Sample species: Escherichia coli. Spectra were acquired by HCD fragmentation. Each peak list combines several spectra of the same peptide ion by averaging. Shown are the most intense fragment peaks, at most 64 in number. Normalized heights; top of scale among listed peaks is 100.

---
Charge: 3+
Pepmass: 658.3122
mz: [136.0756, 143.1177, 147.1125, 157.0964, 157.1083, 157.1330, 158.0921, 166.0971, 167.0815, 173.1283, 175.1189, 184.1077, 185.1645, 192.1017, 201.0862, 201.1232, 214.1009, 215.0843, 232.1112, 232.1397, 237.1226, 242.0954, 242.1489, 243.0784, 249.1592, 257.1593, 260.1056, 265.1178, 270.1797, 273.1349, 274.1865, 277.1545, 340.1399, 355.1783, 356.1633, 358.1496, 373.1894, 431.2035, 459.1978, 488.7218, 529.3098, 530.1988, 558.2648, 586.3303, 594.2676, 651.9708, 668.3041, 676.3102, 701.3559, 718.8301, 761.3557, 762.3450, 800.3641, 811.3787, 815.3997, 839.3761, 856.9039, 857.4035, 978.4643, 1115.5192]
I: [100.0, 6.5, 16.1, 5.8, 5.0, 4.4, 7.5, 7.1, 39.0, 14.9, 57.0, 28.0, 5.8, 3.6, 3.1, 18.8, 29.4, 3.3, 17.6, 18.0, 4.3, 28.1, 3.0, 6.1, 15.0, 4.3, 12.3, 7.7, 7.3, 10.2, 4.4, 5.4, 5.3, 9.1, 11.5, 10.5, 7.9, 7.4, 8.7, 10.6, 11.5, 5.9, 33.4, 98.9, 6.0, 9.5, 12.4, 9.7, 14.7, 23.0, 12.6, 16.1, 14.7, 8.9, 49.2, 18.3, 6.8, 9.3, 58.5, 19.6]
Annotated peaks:
m/z 175.1189: y1
m/z 274.1865: y2
m/z 529.3098: y5
m/z 586.3303: y6
m/z 701.3559: y7
m/z 815.3997: y8
m/z 978.4643: y9
m/z 1115.5192: y10
m/z 558.2648: y10²⁺
m/z 668.3041: y12²⁺
m/z 718.8301: y13²⁺
m/z 800.3641: y14²⁺
m/z 856.9039: y15²⁺
m/z 157.1083: y1-H2O
m/z 158.0921: y1-NH3
m/z 257.1593: y2-NH3
m/z 237.1226: internal YT-CO
m/z 249.1592: internal LY-CO
m/z 265.1178: internal YT
m/z 277.1545: internal LY
m/z 358.1496: internal GYH
m/z 459.1978: internal TGYH
m/z 530.1988: internal HYND
m/z 136.0756: imm. Y
m/z 857.4035: y15²⁺ 13C
Putative peptide: LM(ox)LYTGYHYNDGPSAVR (almost certain, 99%)
Mods: oxidation on M2; Monoisotopic mass: 1971.9149 Da; Share of listed intensity explained: 58%; Stretches of unproven order: L1-M2, G6-Y7, P13-A15